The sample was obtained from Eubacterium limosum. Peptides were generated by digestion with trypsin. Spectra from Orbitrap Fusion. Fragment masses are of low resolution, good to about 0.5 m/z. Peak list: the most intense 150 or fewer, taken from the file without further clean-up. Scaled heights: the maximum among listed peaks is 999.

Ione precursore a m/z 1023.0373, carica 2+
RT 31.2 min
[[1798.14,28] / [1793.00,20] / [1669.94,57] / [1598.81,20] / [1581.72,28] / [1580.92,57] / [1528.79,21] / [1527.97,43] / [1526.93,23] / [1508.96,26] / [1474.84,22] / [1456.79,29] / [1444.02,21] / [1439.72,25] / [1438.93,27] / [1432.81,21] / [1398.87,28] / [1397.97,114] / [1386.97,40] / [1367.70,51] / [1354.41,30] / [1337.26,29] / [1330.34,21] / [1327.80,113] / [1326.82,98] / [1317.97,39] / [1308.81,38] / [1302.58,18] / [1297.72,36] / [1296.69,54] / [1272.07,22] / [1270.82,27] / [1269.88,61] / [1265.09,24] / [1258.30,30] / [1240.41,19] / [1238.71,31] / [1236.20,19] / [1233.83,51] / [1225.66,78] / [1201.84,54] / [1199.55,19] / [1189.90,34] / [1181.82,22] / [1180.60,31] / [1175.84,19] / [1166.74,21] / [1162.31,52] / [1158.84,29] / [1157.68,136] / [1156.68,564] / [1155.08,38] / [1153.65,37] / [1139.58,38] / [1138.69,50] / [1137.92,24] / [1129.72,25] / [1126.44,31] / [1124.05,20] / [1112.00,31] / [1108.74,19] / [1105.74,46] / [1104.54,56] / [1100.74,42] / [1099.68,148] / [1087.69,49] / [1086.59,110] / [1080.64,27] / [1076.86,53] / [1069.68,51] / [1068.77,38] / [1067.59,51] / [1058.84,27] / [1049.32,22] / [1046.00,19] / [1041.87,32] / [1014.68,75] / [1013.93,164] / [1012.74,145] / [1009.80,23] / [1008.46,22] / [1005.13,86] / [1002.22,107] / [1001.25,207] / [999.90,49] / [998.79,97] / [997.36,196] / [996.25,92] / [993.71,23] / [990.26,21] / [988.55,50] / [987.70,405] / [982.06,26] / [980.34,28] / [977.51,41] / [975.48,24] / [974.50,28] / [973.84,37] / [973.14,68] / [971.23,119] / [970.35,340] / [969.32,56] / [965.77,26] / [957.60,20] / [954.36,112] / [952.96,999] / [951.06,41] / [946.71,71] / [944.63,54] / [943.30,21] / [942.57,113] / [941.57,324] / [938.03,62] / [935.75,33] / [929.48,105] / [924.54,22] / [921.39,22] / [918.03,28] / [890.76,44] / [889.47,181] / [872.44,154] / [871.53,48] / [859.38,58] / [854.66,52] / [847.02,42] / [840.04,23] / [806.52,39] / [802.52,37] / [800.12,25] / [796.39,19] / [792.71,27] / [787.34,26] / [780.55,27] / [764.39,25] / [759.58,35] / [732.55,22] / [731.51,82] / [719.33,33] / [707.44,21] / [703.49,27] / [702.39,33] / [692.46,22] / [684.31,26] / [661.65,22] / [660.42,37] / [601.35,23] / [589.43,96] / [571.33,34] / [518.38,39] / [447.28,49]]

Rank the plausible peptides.
  GIFSNEAGLGSAPIAAAAAQTK - almost certain, 99%

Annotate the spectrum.
mz,ion
447.28,y4
518.38,y5
589.43,y6
660.42,y7
731.51,y8
941.57,y10
1012.74,y11
1099.68,y12
1156.68,y13
1269.88,y14
1326.82,y15
1397.97,y16
1526.93,y17
719.33,b7
889.47,b9
1104.54,b12
1456.79,b16
1598.81,b18
1669.94,b19
924.54,y10-NH3
1138.69,y13-H2O
1308.81,y15-H2O
1508.96,y17-H2O
702.39,b7-NH3
871.53,b9-H2O
872.44,b9-NH3
929.48,b10-NH3
1086.59,b12-H2O
1296.69,b14-H2O
1367.70,b15-H2O
1580.92,b18-H2O
1013.93,p-H2O²⁺
732.55,y8 M+1
942.57,y10 M+1
1087.69,b12-H2O M+1
1100.74,y12 M+1
1105.74,b12 M+1
1157.68,y13 M+1
1270.82,y14 M+1
1398.87,y16 M+1